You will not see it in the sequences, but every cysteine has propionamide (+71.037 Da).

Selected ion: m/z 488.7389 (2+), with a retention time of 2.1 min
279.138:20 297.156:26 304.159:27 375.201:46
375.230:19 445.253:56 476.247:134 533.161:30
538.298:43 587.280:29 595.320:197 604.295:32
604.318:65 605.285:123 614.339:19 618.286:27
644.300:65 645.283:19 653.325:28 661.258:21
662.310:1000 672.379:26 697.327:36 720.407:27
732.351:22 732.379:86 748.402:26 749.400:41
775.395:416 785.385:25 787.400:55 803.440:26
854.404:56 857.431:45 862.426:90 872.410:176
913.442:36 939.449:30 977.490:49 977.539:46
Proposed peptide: NSLGSVDER, probability 0.99
Error: +1.1 ppm
Explained intensity: 54%
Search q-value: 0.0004
Source protein: Low-density lipoprotein receptor-related protein 1B (LRP1B, Q9NZR2)
Measured neutral mass: 975.463 Da
Stretches of unproven order: S5-D7, E8-R9
Peak annotations: 297.156 [b3-H2O] | 304.159 [y2] | 587.280 [y5-H2O] | 605.285 [y5] | 644.300 [y6-H2O] | 645.283 [y6-NH3] | 662.310 [y6] | 775.395 [y7] | 862.426 [y8]

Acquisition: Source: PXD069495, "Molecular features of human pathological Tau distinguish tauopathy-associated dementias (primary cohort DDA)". This sample is of Homo sapiens origin. The sample: material: cerebral cortex; clinical group: Alzheimer disease; extract: sarkosyl-insoluble fraction. Protease: trypsin. Spectra from timsTOF Pro.